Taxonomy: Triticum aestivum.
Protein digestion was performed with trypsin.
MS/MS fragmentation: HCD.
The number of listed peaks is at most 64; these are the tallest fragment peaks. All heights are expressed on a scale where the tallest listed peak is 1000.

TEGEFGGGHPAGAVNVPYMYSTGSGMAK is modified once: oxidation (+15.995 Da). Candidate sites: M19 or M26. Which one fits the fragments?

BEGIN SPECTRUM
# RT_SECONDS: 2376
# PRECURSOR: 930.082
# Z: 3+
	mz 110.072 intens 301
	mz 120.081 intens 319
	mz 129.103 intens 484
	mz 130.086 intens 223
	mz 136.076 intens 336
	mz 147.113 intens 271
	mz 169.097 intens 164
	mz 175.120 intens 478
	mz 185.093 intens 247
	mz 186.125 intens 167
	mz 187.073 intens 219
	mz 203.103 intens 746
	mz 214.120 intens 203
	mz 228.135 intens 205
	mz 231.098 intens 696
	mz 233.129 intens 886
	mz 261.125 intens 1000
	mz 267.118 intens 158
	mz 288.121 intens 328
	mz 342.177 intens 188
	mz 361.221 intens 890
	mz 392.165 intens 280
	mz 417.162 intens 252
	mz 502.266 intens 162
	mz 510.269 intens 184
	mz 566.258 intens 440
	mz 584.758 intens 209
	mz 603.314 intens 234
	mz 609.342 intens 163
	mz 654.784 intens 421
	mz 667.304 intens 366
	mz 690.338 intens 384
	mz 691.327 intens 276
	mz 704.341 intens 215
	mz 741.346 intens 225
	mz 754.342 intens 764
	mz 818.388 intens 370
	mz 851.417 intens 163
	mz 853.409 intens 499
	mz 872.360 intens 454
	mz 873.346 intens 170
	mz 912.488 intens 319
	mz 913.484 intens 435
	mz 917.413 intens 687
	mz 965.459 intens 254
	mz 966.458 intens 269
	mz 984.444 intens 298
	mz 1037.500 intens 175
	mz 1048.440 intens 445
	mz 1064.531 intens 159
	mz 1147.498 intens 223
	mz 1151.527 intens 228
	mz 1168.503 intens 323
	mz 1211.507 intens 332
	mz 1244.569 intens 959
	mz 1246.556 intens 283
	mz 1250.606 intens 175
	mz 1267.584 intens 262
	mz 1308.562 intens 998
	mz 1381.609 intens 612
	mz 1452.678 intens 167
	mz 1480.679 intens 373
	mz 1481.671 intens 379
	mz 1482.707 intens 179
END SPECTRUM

The ion evidence from y6+ at 566.258, y8+ at 754.342 and y9+ at 917.413 matches a modified M26 and not a modification on M19. Site = M26; peptide = TEGEFGGGHPAGAVNVPYMYSTGSGM(+15.99)AK.

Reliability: 99%
Ions assigned: 261.125: int PY, 1308.562: y12+, 1244.569: y12-CH4SO+, 233.129: int PY-CO, 754.342: y8+, 203.103: a2+, 231.098: b2+, 917.413: y9+, 1381.609: b15+, 853.409: y9-CH4SO+, 129.103: y1-H2O+, 872.360: b9+, 1048.440: y10+, 566.258: y6+, 654.784: y12++, 690.338: y8-CH4SO+, 1481.671: b16+ isotope, 1480.679: b16+, 667.304: y7+, 136.076: Y immonium, 1211.507: y11+, 288.121: b3+, 1168.503: b13+, 120.081: F immonium, 110.072: H immonium, 984.444: y10-CH4SO+, 392.165: int PYM, 147.113: y1+, 1267.584: b14+, 417.162: b4+, 603.314: y7-CH4SO+, 130.086: y1-NH3+, 187.073: int EG, 584.758: b13++, 228.135: int GAV, 214.120: int VN, 342.177: int GAVN, 510.269: int PAGAVN, 186.125: int VN-CO, 169.097: int PA, 502.266: y6-CH4SO+